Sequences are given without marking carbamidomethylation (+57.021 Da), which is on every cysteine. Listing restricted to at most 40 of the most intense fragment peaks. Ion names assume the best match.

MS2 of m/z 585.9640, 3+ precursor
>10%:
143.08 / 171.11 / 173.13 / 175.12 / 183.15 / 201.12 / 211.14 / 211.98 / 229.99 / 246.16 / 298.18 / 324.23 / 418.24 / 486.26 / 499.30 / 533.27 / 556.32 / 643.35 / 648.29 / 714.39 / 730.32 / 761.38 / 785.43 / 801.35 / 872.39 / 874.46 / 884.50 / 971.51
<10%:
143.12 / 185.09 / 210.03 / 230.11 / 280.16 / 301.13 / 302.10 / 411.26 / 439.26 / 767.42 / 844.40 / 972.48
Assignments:
143.08 internal AA
143.12 internal AV-CO
171.11 internal AV
173.13 internal SL-CO
175.12 y1
201.12 internal SL
230.11 internal AAS
246.16 y2
301.13 b2
499.30 y5
556.32 y6
643.35 y7
714.39 y8
730.32 b7
767.42 y9-H2O
785.43 y9
801.35 b8
844.40 a9
872.39 b9
884.50 y10
Sequences that fit:
1) HYGGSLDAAVAASGPGVAR: 99%
Modifications: none | Calculated monoisotopic mass: 1754.8700 Da | Precursor error: +0.1 ppm | Intensity explained: 53% | Source protein: Dihydrolipoamide acetyltransferaselike protein (LtaPh_2105601, A0A640KEZ3) | Organism: Leishmania tarentolae | Residues the ladder does not order: H1-Y2, G3-D7, P15-V17

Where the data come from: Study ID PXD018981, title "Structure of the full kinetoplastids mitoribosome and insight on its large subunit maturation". The study covers Leishmania tarentolae and Trypanosoma cruzi cruzi. The peptides come from proteins digested with trypsin. Instrument: Q Exactive.